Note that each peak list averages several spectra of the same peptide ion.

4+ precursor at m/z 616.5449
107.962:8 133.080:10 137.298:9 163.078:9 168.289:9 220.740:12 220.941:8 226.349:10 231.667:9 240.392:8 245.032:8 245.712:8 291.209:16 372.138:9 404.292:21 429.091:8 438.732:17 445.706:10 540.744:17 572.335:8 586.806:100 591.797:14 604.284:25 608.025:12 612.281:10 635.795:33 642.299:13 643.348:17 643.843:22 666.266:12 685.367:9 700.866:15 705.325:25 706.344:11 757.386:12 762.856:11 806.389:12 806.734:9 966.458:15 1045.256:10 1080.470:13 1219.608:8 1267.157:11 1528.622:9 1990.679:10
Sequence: [+144.1021]-LC[+57.0215]ADTFNNINS[+79.9663]IGNEEK[+144.1021]R
Match probability: 90%
Next best: -
Mods: an iTRAQ 4-plex tag on the N-terminus, carbamidomethylation on C2, phosphorylation on S11 and an iTRAQ 4-plex tag on K17 | Monoisotopic mass: 2462.1505 Da | Bonds covered: 7 of 17 | Organism: Plasmodium falciparum | Residues whose order the peaks leave open: L1-D4, N10-I12, G13-R18
Peak assignments:
438.732 → y6++
586.806 → y9-H3PO4++
604.284 → b4+
612.281 → prec-NH3++++
635.795 → y9++
643.348 → y10-H3PO4++
643.843 → y10-H3PO4++ iso1
705.325 → b5+
757.386 → y12-H3PO4++
806.389 → y12++
966.458 → b7+
1080.470 → b8+

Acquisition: Taxon: Plasmodium falciparum. How were the ions fragmented? By HCD.